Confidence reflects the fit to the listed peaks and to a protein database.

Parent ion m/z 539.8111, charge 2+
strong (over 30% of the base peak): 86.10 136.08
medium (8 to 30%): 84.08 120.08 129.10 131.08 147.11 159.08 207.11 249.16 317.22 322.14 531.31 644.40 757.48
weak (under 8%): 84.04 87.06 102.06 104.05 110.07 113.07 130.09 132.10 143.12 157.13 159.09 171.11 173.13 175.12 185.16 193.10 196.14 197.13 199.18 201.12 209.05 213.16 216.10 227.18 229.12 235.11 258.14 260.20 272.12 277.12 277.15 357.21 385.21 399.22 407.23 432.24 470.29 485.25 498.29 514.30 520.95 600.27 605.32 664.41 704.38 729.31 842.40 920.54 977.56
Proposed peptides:
- TGYIIVDGIK: very high
Mods: none | Chemical formula: C50H83N11O15 | Theoretical neutral mass: 1077.6070 Da | Share of listed intensity explained: 74% | Backbone bonds with an ion: 9 of 9 | Protein's organism: Glycine max | Precursor neutral mass: 1077.608 Da
Ions assigned: 147.11 is y1 +K, 260.20 is y2 +I, 317.22 is y3 +G, 432.24 is y4 +D, 531.31 is y5 +V, 644.40 is y6 +I, 757.48 is y7 +I, 920.54 is y8 +Y, 977.56 is y9 +G, 159.08 is b2 +TG, 322.14 is b3 +Y, 129.10 is y1-H2O, 130.09 is y1-NH3, 131.08 is a2, 143.12 is int GI-CO, 171.11 is int GI, 185.16 is int IV-CO, 199.18 is int II-CO, 213.16 is int IV, 227.18 is int II, 249.16 is int YI-CO, 272.12 is int VDG, 277.15 is int YI, 385.21 is int IVDG, 84.08 is Imm-K-NH3, 86.10 is Imm-L/I, 136.08 is Imm-Y
Probably co-isolated: AYLEDFYR, charge 2, m/z 538.76; its peaks: 175.12 is y1, 235.11 is b2, 485.25 is y3, 600.27 is y4, 729.31 is y5, 842.40 is y6

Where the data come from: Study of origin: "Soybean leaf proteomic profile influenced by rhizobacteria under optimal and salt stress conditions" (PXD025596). Sample origin: Glycine max. Leaf protein extracted with a plant total protein kit after methanol/acetone washes, tryptic digestion, shotgun LC-MS/MS on Orbitrap, Mascot search against soybean RefSeq. Experimental condition: material: leaf; setting: growth chamber, vermiculite; time: 28 days after planting. The proteins underwent trypsin digestion. The instrument in this experiment was Q Exactive HF.